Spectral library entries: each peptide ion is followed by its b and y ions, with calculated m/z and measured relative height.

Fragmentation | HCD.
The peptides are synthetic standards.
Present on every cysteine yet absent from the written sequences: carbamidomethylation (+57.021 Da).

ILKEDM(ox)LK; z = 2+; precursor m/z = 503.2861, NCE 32
- (147.113;150) <y1+>
- (227.175;260) <b2+>
- (260.197;50) <y2+>
- (390.202;800) <y6++>
- (407.232;150) <y3+>
- (446.744;640) <y7++>
- (484.313;30) <b4+>
- (522.259;180) <y4+>
- (599.340;30) <b5+>
- (651.302;660) <y5+>
- (746.375;50) <b6+>
- (779.397;1000) <y6+>
- (892.481;280) <y7+>

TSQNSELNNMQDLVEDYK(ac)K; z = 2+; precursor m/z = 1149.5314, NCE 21
- (147.113;70) <y1+>
- (317.146;30) <b3+>
- (317.218;240) <y2+>
- (431.188;160) <b4+>
- (480.282;270) <y3+>
- (518.221;100) <b5+>
- (595.309;460) <y4+>
- (647.263;210) <b6+>
- (724.351;1000) <y5+>
- (760.347;230) <b7+>
- (823.420;460) <y6+>
- (874.390;120) <b8+>
- (936.504;210) <y7+>
- (988.433;180) <b9+>
- (991.462;130) <y16++>
- (1051.531;460) <y8+>
- (1055.491;440) <y17++>
- (1076.479;40) <b18++>
- (1099.008;50) <y18++>
- (1119.474;200) <b10+>
- (1179.589;400) <y9+>
- (1247.532;140) <b11+>
- (1310.630;350) <y10+>
- (1362.559;140) <b12+>
- (1424.673;350) <y11+>
- (1475.643;140) <b13+>
- (1538.716;660) <y12+>
- (1574.712;250) <b14+>
- (1651.800;350) <y13+>
- (1703.754;120) <b15+>
- (1780.842;90) <y14+>
- (1867.874;90) <y15+>

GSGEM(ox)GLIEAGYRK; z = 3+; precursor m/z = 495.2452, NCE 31
- (145.061;320) <b2+>
- (147.113;110) <y1+>
- (202.082;10) <b3+>
- (262.153;50) <y4++>
- (297.672;290) <y5++>
- (303.214;20) <y2+>
- (331.125;30) <b4+>
- (362.193;120) <y6++>
- (418.735;220) <y7++>
- (466.277;40) <y3+>
- (475.277;70) <y8++>
- (503.788;470) <y9++>
- (523.299;570) <y4+>
- (535.182;40) <b6+>
- (577.305;780) <y10++>
- (594.336;830) <y5+>
- (641.827;200) <y11++>
- (648.266;70) <b7+>
- (669.311;20) <b13++>
- (670.337;660) <y12++>
- (723.378;1000) <y6+>
- (836.462;500) <y7+>
- (949.547;70) <y8+>
- (1006.568;150) <y9+>

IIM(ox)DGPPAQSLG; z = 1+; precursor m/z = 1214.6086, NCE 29
- (227.175;20) <b2+>
- (374.211;40) <b3+>
- (404.214;20) <y4+>
- (489.238;20) <b4+>
- (546.259;100) <b5+>
- (572.304;60) <y6+>
- (643.312;120) <b6+>
- (669.357;1000) <y7+>
- (726.378;180) <y8+>
- (740.365;20) <b7+>
- (811.402;200) <b8+>
- (841.405;40) <y9+>
- (939.460;190) <b9+>
- (988.440;50) <y10+>
- (1026.492;90) <b10+>
- (1139.577;50) <b11+>

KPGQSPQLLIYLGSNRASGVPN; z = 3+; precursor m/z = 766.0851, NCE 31
- (133.061;70) <y1+>
- (226.155;20) <b2+>
- (230.114;1000) <y2+>
- (329.182;20) <y3+>
- (411.235;20) <b4+>
- (418.735;10) <b8++>
- (475.277;30) <b9++>
- (498.267;30) <b5+>
- (531.819;20) <b10++>
- (613.351;20) <b11++>
- (700.374;20) <y7+>
- (723.378;20) <b7+>
- (836.462;40) <b8+>
- (876.991;20) <b16++>
- (901.449;30) <y9+>
- (912.510;30) <b17++>
- (949.547;60) <b9+>
- (956.026;50) <b18++>
- (958.470;130) <y10+>
- (984.537;140) <b19++>
- (1034.071;610) <b20++>
- (1062.631;50) <b10+>
- (1071.554;40) <y11+>
- (1225.694;20) <b11+>
- (1234.617;30) <y12+>

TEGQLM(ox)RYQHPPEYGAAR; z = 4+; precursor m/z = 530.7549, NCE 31
- (175.119;60) <y1+>
- (231.098;180) <b2+>
- (374.215;60) <y4+>
- (382.190;140) <y7++>
- (430.717;1000) <y8++>
- (499.246;40) <y9++>
- (537.278;90) <y5+>
- (568.947;50) <y14+++>
- (611.634;50) <y15+++>
- (630.641;650) <y16+++>
- (666.321;50) <y6+>
- (673.655;190) <y17+++>
- (722.858;10) <y12++>
- (763.373;260) <y7+>
- (832.398;30) <b7+>
- (860.426;260) <y8+>

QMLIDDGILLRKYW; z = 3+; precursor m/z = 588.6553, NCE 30
- (205.097;180) <y1+>
- (260.106;100) <b2+>
- (368.160;120) <y2+>
- (373.190;60) <b3+>
- (383.224;10) <y5++>
- (439.766;90) <y6++>
- (496.255;30) <y3+>
- (524.819;300) <y8++>
- (582.332;330) <y9++>
- (639.846;1000) <y10++>
- (652.357;80) <y4+>
- (696.388;650) <y11++>
- (752.930;420) <y12++>
- (765.441;170) <y5+>
- (780.434;70) <b13++>
- (818.450;60) <y13++>
- (878.525;240) <y6+>
- (991.609;20) <y7+>
- (1048.630;40) <y8+>
- (1163.657;20) <y9+>
- (1278.684;70) <y10+>

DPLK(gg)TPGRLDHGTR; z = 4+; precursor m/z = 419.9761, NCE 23
- (213.087;160) <b2+>
- (235.627;50) <y4++>
- (284.658;40) <b4++>
- (326.171;100) <b3+>
- (333.188;80) <y3+>
- (335.182;30) <b5++>
- (336.849;140) <y9+++>
- (370.532;280) <y10+++>
- (448.905;30) <b11+++>
- (451.244;810) <y11+++>
- (470.247;90) <y4+>
- (488.939;1000) <y12+++>
- (504.770;580) <y9++>
- (521.290;450) <y13+++>
- (555.294;290) <y10++>
- (568.309;60) <b4+>
- (604.325;30) <b10++>
- (676.363;50) <y11++>

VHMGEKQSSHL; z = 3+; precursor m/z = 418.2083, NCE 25
- (132.102;87) <y1+>
- (237.135;500) <b2+>
- (269.161;87) <y2+>
- (286.145;65) <y5++>
- (350.193;87) <y6++>
- (356.193;22) <y3+>
- (368.175;130) <b3+>
- (405.700;43) <b7++>
- (425.197;43) <b4+>
- (443.225;457) <y4+>
- (508.745;1000) <y9++>
- (554.239;239) <b5+>
- (561.261;152) <b10++>
- (571.283;174) <y5+>
- (577.275;413) <y10++>
- (682.334;87) <b6+>
- (699.378;43) <y6+>

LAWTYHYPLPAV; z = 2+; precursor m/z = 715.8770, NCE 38
- (118.086;50) <y1+>
- (185.128;140) <b2+>
- (189.123;150) <y2+>
- (286.176;1000) <y3+>
- (371.208;40) <b3+>
- (386.692;20) <b6++>
- (399.260;30) <y4+>
- (468.224;30) <b7++>
- (472.255;80) <b4+>
- (496.313;40) <y5+>
- (516.751;10) <b8++>
- (635.319;40) <b5+>
- (772.378;230) <b6+>
- (796.435;10) <y7+>
- (935.441;310) <b7+>
- (1032.494;100) <b8+>
- (1145.578;130) <b9+>

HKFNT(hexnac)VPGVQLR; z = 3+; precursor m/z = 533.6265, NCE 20
- (266.161;160) <b2+>
- (335.206;280) <y6++>
- (416.262;10) <y3+>
- (465.738;70) <b6++>
- (527.273;30) <b4+>
- (572.352;30) <y5+>
- (669.404;1000) <y6+>
- (768.473;10) <y7+>

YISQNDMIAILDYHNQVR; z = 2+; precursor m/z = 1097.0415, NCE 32
- (175.119;258) <y1+>
- (277.155;226) <b2+>
- (402.246;97) <y3+>
- (516.289;161) <y4+>
- (653.348;258) <y5+>
- (816.411;774) <y6+>
- (915.452;97) <y15++>
- (931.438;484) <y7+>
- (958.968;194) <y16++>
- (1036.477;97) <b9+>
- (1044.522;936) <y8+>
- (1157.606;452) <y9+>
- (1228.643;1000) <y10+>
- (1341.727;452) <y11+>
- (1472.768;323) <y12+>
- (1587.795;129) <y13+>
- (1701.838;194) <y14+>
- (1916.928;97) <y16+>

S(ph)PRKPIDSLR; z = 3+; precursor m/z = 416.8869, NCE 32
- (175.119;180) <y1+>
- (288.203;50) <y2+>
- (350.703;90) <y6++>
- (375.235;440) <y3+>
- (414.751;20) <y7++>
- (490.262;1000) <y4+>
- (492.801;20) <y8++>
- (541.327;50) <y9++>
- (603.346;200) <y5+>
- (700.399;100) <y6+>

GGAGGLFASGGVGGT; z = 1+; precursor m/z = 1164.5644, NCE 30
- (186.087;100) <b3+>
- (243.109;190) <b4+>
- (300.130;480) <b5+>
- (390.198;100) <y5+>
- (413.214;1000) <b6+>
- (447.220;430) <y6+>
- (534.252;640) <y7+>
- (560.283;860) <b7+>
- (605.289;940) <y8+>
- (631.320;810) <b8+>
- (718.352;610) <b9+>
- (752.357;510) <y9+>
- (775.373;320) <b10+>
- (832.395;490) <b11+>
- (931.463;560) <b12+>
- (979.484;90) <y12+>
- (988.485;160) <b13+>
- (1045.506;120) <b14+>